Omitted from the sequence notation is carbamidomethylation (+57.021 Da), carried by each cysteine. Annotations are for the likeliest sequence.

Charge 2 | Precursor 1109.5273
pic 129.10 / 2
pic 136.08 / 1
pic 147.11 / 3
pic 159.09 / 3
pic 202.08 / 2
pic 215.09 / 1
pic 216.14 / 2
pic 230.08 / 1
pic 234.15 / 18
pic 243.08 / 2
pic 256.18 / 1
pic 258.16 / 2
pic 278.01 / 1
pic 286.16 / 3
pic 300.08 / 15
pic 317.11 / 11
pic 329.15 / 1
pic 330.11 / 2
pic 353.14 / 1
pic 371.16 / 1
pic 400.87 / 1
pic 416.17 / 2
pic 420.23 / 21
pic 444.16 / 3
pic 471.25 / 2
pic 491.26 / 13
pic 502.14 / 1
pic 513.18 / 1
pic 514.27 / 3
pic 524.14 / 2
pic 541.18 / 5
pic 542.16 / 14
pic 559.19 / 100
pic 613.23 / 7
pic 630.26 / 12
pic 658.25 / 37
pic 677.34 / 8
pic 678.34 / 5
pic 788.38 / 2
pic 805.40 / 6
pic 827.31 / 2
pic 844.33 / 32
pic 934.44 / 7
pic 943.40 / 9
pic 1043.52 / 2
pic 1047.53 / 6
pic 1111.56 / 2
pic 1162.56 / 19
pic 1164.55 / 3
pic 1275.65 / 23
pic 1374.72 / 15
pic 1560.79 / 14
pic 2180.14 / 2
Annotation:
129.10: y1-18
147.11: y1
159.09: Imm-W
202.08: internal SN
215.09: a2
216.14: y2-18
230.08: internal ND
234.15: y2
243.08: b2
258.16: internal VW-28
286.16: internal VW
317.11: internal SND
329.15: internal NDV
330.11: b3
420.23: y3
444.16: b4
471.25: internal LDLE
491.26: y4
514.27: internal WVLD
541.18: b5-18
542.16: b5-17
559.19: b5
630.26: a6
658.25: b6
677.34: y5
788.38: y6-17
805.40: y6
827.31: b7-17
844.33: b7
934.44: y7
943.40: b8
1047.53: y8
1162.56: y9
1275.65: y10
1374.72: y11
1560.79: y12
Ranked matches:
- [Gln->pyro-Glu]-QMSNDVWVLDLEQWAWSK, probability 99%
PTMs: cyclisation to pyroglutamate on the N-terminus; Calculated mass: 2217.0201 Da; Explained intensity: 89%; Taxon: Homo sapiens; Order not shown by the fragments: Q1-M2

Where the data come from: The sample was taken from Homo sapiens. Proteins were subjected to digestion with trypsin. Fragmented by HCD.